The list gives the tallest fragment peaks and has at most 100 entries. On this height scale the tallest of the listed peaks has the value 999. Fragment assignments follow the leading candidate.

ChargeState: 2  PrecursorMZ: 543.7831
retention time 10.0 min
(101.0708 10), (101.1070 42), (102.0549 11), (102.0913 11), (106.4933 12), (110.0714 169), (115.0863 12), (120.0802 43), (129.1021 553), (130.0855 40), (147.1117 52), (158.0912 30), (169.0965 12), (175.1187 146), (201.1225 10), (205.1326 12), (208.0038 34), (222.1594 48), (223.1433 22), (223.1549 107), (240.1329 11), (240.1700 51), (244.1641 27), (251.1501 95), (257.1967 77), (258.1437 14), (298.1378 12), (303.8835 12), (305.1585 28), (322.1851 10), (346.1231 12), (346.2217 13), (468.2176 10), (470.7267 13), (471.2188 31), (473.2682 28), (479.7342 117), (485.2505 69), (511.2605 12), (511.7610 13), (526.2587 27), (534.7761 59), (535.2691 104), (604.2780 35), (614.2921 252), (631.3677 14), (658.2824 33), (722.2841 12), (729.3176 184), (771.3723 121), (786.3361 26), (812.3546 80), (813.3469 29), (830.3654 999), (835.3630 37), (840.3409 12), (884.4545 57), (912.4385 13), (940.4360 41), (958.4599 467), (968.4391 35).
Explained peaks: [(175.1187, "y1 +R"), (322.1851, "y2 +F"), (485.2505, "y3 +Y"), (614.2921, "y4 +E"), (729.3176, "y5 +D"), (830.3654, "y6 +T"), (958.4599, "y7 +K"), (479.7342, "y7²⁺"), (257.1967, "b2 +KK"), (473.2682, "b4 +TD"), (912.4385, "b7 +EYF"), (158.0912, "y1-NH3"), (305.1585, "y2-NH3"), (468.2176, "y3-NH3"), (812.3546, "y6-H2O"), (813.3469, "y6-NH3"), (470.7267, "y7-H2O²⁺"), (471.2188, "y7-NH3²⁺"), (240.1700, "b2-NH3"), (101.1070, "a1"), (884.4545, "a7"), (534.7761, "prec-H2O²⁺"), (535.2691, "prec-NH3²⁺"), (346.1231, "internal-TDE"), (102.0549, "imm. E"), (120.0802, "imm. F")]
Ranked matches: {"KKTDEYFR": "99%"}
Modified residues: none; Formula: C49H75N13O15; Share of listed intensity explained: 63%; Protein: TBC1 domain family member 17 (TBC1D17, Q9HA65); Protein positions: 342-349; Organism: Homo sapiens; Observed mass: 1085.552 Da

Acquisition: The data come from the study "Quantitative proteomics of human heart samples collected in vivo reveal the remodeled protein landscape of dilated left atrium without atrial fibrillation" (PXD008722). The specimen is from Homo sapiens. Sample details: material: right atrium biopsy; clinical group: mitral valve regurgitation; fraction: 9. Protease used: trypsin. How were the spectra acquired? On Q Exactive, using HCD.